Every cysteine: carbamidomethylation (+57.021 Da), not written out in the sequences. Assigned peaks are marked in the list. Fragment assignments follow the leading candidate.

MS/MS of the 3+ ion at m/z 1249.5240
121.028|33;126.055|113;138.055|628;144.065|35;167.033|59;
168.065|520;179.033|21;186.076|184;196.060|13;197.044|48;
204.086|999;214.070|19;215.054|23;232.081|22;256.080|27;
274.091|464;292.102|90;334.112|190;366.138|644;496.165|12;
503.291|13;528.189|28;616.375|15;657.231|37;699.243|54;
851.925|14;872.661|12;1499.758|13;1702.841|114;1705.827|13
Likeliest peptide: no peptide assigned
Observed mass: 3745.550 Da

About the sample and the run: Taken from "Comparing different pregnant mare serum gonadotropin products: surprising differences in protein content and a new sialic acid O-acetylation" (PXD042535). Organism(s): Equus caballus. The study compares the protein composition and the site-specific N-glycosylation of four commercial pregnant mare serum gonadotropin (equine chorionic gonadotropin) products by proteomics. Each product is one run, analysed for protein identification and glycopeptides. Sample details: material: pregnant mare serum gonadotropin product; product: company D. For digestion, trypsin was used. Acquisition instrument: Q Exactive.